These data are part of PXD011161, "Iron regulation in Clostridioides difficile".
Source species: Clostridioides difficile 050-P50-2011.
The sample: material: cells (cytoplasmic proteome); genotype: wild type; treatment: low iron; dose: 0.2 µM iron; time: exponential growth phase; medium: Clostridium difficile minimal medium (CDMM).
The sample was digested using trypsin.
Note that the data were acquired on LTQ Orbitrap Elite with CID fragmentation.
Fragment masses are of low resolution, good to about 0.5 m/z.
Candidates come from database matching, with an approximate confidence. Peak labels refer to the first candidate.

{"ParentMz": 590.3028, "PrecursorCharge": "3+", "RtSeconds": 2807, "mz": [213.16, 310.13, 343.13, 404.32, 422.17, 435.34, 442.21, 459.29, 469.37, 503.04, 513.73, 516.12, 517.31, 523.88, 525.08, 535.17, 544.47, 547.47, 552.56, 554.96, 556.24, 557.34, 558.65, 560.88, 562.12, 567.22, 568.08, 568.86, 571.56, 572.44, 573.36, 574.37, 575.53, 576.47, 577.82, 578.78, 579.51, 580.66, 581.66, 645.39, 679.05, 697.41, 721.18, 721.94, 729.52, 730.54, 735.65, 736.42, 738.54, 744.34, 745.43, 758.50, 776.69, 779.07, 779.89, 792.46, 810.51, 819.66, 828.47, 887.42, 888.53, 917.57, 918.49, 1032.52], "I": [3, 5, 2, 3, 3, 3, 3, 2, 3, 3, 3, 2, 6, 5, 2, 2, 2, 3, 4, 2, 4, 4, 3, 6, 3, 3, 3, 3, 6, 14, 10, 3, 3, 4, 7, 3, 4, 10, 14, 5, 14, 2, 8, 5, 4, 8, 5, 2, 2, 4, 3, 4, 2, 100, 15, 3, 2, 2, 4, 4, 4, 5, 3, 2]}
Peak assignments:
310.13,y2
679.05,y12(2+)
779.07,y14(2+)
828.47,y15(2+)
730.54,b14(2+)
Best hit: LVSLGEISENKSSDYK
Probability correct: 90%
Lower-ranked matches: n/a
Modified residues: none | Molecular formula: C76H125N19O29 | Theoretical neutral mass: 1767.8891 Da | Matched intensity: 34% | Neutral mass: 1767.887 Da | Residues whose order the peaks leave open: S3-L4, G5-D14, Y15-K16